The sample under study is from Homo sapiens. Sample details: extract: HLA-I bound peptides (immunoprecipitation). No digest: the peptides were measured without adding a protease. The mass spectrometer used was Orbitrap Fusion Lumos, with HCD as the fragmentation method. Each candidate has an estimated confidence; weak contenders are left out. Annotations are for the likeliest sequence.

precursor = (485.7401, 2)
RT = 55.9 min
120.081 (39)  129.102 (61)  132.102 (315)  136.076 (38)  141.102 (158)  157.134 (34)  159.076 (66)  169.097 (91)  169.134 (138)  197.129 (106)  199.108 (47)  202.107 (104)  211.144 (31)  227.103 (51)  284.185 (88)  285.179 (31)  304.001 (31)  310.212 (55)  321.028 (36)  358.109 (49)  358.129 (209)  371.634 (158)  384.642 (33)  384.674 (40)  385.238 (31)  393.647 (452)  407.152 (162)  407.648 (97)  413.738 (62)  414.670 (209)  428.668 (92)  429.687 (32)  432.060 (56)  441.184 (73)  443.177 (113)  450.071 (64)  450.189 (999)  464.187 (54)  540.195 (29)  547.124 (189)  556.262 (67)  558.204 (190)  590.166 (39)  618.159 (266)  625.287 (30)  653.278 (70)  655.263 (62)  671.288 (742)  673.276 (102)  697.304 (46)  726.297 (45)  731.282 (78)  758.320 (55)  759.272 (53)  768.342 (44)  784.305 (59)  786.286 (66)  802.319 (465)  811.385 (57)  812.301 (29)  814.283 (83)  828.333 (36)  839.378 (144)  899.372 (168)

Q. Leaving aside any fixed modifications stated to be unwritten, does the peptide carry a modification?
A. No, none to report.

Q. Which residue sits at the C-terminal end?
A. L/I (leucine or isoleucine).

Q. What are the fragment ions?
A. y1 (132.102), b2 (211.144), b5 (556.262), b6-18 (653.278), b6 (671.288), b7 (768.342), a8 (811.385), b8 (839.378)

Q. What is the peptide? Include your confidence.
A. LPSEEDPAL
Chance of being right: 0.95

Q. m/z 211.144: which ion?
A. m/z 211.144, ion b2, the first 2 residues (LP), charge 1+.

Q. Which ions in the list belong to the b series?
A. b2, b5, b6, b7 and b8.